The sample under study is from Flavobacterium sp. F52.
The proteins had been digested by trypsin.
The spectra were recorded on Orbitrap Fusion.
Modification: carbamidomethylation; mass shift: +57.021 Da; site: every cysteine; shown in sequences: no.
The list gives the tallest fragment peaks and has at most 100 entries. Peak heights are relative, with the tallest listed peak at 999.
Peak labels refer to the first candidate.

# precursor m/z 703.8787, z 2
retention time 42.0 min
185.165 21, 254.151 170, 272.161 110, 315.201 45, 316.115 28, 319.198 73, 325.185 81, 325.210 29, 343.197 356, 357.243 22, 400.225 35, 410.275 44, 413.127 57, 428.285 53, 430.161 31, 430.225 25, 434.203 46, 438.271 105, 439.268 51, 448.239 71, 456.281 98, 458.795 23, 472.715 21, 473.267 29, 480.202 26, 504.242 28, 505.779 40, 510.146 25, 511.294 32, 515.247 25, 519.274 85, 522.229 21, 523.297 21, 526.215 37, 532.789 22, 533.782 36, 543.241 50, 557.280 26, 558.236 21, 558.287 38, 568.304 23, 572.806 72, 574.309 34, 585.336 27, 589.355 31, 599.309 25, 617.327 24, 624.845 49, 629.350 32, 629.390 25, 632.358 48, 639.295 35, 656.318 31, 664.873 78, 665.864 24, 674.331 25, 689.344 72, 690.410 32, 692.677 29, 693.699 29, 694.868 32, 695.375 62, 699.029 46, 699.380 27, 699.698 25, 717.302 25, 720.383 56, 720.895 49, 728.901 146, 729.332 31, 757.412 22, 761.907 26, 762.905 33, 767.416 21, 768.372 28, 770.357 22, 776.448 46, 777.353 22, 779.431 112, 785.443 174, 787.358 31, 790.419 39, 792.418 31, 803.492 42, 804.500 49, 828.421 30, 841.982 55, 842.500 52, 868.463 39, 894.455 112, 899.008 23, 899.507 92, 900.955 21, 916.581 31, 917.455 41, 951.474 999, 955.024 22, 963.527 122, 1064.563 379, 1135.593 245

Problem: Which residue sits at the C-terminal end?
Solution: The residue is lysine (K).

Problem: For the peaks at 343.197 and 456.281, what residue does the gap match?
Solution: The peaks are 113.084 apart, matching leucine or isoleucine (L/I) with residue mass 113.084.

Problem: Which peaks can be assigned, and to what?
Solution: 319.198 (y3); 448.239 (y4); 519.274 (y5); 632.358 (y6); 779.431 (y7); 894.455 (y8); 951.474 (y9); 1064.563 (y10); 532.789 (y10++); 1135.593 (y11); 568.304 (y11++); 624.845 (y12++); 272.161 (b3); 343.197 (b4); 456.281 (b5); 430.225 (y4-H2O); 254.151 (b3-H2O); 325.185 (b4-H2O); 438.271 (b5-H2O); 315.201 (a4); 428.285 (a5); 694.868 (precursor-H2O++); 695.375 (precursor-NH3++)

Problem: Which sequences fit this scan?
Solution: GTIALGDFIAEATK - very strong
Further peaks fit a co-eluting peptide: GEENLLQAIKVEVEGNELK [z=3] - 316.115 (b3); 543.241 (b5); 689.344 (y6); 917.455 (y8)